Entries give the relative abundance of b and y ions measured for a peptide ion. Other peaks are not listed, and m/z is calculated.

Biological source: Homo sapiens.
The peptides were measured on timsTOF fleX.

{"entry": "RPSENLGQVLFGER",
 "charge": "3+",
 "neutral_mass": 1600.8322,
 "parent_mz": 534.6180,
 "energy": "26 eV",
 "mz": [621.336, 848.462, 882.443, 905.484, 981.511, 1094.595, 1132.611],
 "intensity": [573, 400, 507, 160, 347, 1000, 667],
 "label": ["y5", "y7", "b8", "y8", "b9", "b10", "y10"]}

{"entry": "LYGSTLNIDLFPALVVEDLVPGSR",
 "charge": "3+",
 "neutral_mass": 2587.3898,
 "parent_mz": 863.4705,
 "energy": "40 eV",
 "mz": [749.383, 862.467, 872.447, 920.514, 971.516, 977.494, 1070.584, 1090.578, 1237.646],
 "intensity": [276, 299, 851, 126, 575, 563, 1000, 115, 736],
 "label": ["b7", "b8", "y8", "y17(2+)", "y9", "b9", "y10", "b10", "b11"]}

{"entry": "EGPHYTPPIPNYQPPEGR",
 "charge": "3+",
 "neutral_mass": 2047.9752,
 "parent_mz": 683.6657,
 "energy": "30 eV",
 "mz": [683.347, 685.294, 846.410, 909.428, 960.453, 960.474, 992.484, 1057.506, 1170.590, 1203.579],
 "intensity": [84, 353, 109, 277, 210, 571, 1000, 219, 269, 504],
 "label": ["y6", "b6", "y7", "b16(2+)", "y8", "y17(2+)", "b9", "y9", "y10", "b11"]}

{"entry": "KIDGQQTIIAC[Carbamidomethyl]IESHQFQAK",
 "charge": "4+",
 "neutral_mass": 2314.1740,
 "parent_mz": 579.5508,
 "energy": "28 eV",
 "mz": [884.484, 951.481, 974.469, 1068.605, 1087.553, 1247.584],
 "intensity": [1000, 875, 859, 219, 188, 531],
 "label": ["b8", "y16(2+)", "y8", "b10", "y9", "y10"]}